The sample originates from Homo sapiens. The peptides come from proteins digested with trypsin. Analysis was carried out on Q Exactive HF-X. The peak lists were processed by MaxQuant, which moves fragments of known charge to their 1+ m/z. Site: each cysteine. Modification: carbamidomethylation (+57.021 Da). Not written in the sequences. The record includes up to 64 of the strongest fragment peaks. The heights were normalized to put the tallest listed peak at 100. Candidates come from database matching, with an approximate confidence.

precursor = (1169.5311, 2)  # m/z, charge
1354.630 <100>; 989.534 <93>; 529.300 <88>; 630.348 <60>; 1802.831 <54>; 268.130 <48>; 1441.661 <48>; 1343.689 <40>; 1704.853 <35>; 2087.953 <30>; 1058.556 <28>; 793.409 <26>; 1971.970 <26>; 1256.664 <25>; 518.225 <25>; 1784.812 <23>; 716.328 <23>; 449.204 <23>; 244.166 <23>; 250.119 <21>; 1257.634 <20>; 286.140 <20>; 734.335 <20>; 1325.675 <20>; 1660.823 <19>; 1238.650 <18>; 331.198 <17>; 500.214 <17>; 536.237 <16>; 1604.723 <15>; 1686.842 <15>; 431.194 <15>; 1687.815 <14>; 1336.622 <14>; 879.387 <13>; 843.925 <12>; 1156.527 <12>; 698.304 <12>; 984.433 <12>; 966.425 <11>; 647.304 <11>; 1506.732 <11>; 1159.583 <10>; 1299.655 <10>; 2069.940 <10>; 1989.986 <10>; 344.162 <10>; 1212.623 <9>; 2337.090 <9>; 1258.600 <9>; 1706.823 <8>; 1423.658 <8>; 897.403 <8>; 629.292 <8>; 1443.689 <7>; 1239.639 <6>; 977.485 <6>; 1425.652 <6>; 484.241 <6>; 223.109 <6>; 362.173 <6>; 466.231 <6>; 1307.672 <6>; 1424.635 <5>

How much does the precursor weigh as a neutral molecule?
It is 2337.048 Da, since (m/z − 1.00728) × 2 gives that value.

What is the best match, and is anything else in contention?
YSPTSPTYSPTS(+79.97)PVYTPTSPK
Estimated probability: 99%

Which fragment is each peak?
1354.630 -> y12; 989.534 -> y9; 529.300 -> y5; 630.348 -> y6; 1802.831 -> y16; 268.130 -> internal SPT-H2O; 1441.661 -> y13; 1343.689 -> y13-H3PO4; 1704.853 -> y16-H3PO4; 2087.953 -> y19; 1058.556 -> y10-H3PO4; 793.409 -> y7; 1256.664 -> y12-H3PO4; 518.225 -> b5-H2O; 1784.812 -> y16-H2O; 716.328 -> b7-H2O; 449.204 -> b4; 244.166 -> y2; 286.140 -> internal SPT; 734.335 -> b7; 331.198 -> y3; 536.237 -> b5; 1604.723 -> y14; 431.194 -> b4-H2O; 1336.622 -> y12-H2O; 879.387 -> b8-H2O; 1156.527 -> y10; 984.433 -> b9; 966.425 -> b9-H2O; 647.304 -> internal PTSPTY; 2069.940 -> y19-H2O; 1989.986 -> y19-H3PO4; 344.162 -> internal PTY-H2O; 1423.658 -> y13-H2O; 897.403 -> b8; 629.292 -> y11^2; 484.241 -> internal PTSPT; 223.109 -> a2; 362.173 -> internal PTY; 1424.635 -> y13-NH3

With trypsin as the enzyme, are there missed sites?
No.

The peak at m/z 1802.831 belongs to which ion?
At m/z 1802.831: y16, corresponding to the last 16 residues (PTYSPTSPVYTPTSPK), charge 1+.

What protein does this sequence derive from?
DNA-directed RNA polymerase II subunit RPB1 (POLR2A, P24928), residues 1888 to 1908.